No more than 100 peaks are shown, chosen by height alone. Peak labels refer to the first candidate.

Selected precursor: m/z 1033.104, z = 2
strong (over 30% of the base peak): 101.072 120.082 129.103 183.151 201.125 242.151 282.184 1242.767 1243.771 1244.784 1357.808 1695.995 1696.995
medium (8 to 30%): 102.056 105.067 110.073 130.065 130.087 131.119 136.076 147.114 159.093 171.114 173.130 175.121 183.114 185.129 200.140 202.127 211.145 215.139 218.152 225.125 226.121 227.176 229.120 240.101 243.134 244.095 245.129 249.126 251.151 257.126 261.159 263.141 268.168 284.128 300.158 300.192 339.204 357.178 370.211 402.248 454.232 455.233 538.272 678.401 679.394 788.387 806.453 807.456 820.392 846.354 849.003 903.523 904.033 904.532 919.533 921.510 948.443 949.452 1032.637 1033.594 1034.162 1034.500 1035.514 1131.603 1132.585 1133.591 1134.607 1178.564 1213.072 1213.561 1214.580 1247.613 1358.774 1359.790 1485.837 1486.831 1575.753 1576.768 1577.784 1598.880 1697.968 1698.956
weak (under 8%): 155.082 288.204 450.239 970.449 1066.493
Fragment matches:
101.072  Imm-Q
136.076  Imm-Y
175.121  y1
225.125  b2-NH3
242.151  b2
288.204  y2
339.204  internal QPL
357.178  internal LQD
370.211  b3
402.248  y3
450.239  b4-NH3
454.232  internal PLQD
455.233  internal PLQD isotope
678.401  y5
679.394  y11^2+
806.453  y6
807.456  y6 isotope
903.523  y15-H2O^2+
904.033  y15-H2O^2+ isotope
904.532  y15-H2O^2+ 2nd isotope
919.533  y7
1242.767  y10
1243.771  y10 isotope
1244.784  y10 2nd isotope
1357.808  y11
1485.837  y12
1486.831  y12 isotope
1695.995  y14
1696.995  y14 isotope
Matches: {"LQQPLQDPILLQYINIR": 0.99}
Modifications: none
Chemical formula: C95H157N25O26
Monoisotopic mass: 2064.1732 Da
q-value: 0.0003
Protein: Small nuclear ribonucleoprotein Sm D1 (SMD1, A0A1D8PUC1)
Residues: 48-64
Species: Candida albicans
Residues the ladder does not order: L1-Q2, P4-L5, P8-L10, Y13-I14

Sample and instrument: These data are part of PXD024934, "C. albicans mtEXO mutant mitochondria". Source organism: Candida albicans. Conditions of this sample: material: isolated mitochondria; extract: FASP trypsin digest. Proteolysis was carried out with trypsin. Setup: LTQ Orbitrap Elite, HCD.